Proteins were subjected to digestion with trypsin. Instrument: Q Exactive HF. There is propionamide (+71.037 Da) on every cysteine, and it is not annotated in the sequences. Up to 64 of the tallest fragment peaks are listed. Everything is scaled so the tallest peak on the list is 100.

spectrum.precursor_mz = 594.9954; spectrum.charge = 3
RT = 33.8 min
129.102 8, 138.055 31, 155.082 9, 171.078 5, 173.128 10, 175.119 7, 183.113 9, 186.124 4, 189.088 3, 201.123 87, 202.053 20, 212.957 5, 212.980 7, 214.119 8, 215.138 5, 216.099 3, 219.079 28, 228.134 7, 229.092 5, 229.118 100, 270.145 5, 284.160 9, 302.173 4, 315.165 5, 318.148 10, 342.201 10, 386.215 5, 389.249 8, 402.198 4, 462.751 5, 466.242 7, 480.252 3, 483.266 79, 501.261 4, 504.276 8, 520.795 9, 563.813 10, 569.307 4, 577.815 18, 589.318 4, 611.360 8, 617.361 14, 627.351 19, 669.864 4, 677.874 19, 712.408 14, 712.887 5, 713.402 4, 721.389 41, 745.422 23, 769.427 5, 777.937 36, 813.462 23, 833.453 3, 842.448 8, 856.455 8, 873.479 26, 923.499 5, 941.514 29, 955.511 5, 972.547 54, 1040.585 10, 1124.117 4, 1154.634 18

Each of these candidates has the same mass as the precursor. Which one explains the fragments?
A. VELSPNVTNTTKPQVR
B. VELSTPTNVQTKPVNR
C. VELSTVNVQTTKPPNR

VELSTVNVQTTKPPNR, choice C.

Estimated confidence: 99%
Fragment annotation: 175.119: y1 | 386.215: y3 | 483.266: y4 | 611.360: y5 | 712.408: y6 | 813.462: y7 | 941.514: y8 | 1040.585: y9 | 520.795: y9^2+ | 1154.634: y10 | 577.815: y10^2+ | 627.351: y11^2+ | 677.874: y12^2+ | 721.389: y13^2+ | 777.937: y14^2+ | 229.118: b2 | 342.201: b3 | 466.242: y4-17 | 923.499: y8-18 | 462.751: y8-17^2+ | 569.307: y10-17^2+ | 769.427: y14-17^2+ | 833.453: y15-18^2+ | 201.123: a2 | 589.318: p-17^3+ | 171.078: internal-ST-18 | 186.124: internal-VN-28 | 189.088: internal-ST | 214.119: internal-VN | 228.134: internal-VQ | 284.160: internal-LST-18 | 302.173: internal-LST | 315.165: internal-TVN | 402.198: internal-STVN
Probably co-isolated: AM(+15.99)VQQLDTLR, 2+, precursor 595.81. Ions: 219.079: b2 | 318.148: b3 | 389.249: y3 | 504.276: y4 | 617.361: y5 | 745.422: y6 | 873.479: y7 | 972.547: y8